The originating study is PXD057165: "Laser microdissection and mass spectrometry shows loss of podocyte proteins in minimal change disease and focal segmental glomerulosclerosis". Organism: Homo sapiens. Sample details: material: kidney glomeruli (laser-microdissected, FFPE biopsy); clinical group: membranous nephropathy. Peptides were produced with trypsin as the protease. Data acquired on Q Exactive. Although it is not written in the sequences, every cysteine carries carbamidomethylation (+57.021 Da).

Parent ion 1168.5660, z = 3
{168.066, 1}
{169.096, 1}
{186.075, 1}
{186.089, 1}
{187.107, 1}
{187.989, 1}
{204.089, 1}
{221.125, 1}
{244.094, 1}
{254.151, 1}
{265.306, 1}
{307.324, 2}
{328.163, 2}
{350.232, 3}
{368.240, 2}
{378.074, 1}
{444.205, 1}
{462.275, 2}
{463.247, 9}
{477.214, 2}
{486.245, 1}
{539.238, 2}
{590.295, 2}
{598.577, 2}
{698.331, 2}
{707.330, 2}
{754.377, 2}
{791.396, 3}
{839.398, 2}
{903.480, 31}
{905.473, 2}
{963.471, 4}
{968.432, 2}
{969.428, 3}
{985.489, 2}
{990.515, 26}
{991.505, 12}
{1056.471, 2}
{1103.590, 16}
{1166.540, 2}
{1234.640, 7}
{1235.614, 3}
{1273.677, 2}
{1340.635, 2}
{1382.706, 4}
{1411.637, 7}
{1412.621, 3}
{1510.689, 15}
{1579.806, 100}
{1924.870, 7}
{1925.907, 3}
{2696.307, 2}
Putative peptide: GISEDSHLESLQDVGQSAAPTFMISPE[Methyl]TVTGTGK [35%]
Fragment annotation: internal AP = 169.096, internal GQ = 186.089, y2-17 = 187.107, internal QD = 244.094, y5 = 463.247, internal PTFM = 477.214, b8 = 839.398, y9 = 903.480, b9 = 968.432, b9 isotope = 969.428, y10 = 990.515, y11 = 1103.590, y12 = 1234.640, b26-18^2+ = 1340.635, b13 = 1411.637, b14 = 1510.689, y15 = 1579.806, b19 = 1924.870